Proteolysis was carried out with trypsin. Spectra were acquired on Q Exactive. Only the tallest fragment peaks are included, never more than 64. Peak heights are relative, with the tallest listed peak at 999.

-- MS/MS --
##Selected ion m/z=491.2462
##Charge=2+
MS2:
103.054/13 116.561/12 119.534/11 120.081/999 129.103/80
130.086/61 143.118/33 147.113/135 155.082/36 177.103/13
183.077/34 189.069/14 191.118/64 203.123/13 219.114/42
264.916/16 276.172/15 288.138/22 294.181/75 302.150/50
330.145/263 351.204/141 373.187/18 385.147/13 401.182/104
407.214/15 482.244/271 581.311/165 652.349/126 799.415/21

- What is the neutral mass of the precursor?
  Evaluating 2 × (m/z − 1.00728) gives 980.478 Da.

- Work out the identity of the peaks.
  y1 at 147.113 | y2 at 294.181 | y3 at 351.204 | y4 at 482.244 | y5 at 581.311 | y6 at 652.349 | y7 at 799.415 | b2 at 183.077 | b3 at 330.145 | b4 at 401.182 | y1-H2O at 129.103 | y1-NH3 at 130.086 | y2-H2O at 276.172 | a2 at 155.082 | a3 at 302.150 | a4 at 373.187 | internal MG at 189.069 | internal AF-CO at 191.118 | internal AF at 219.114 | internal VMG at 288.138 | imm F at 120.081

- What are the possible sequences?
  (-17.03)-QAFAVMGFK
Probability correct: 99%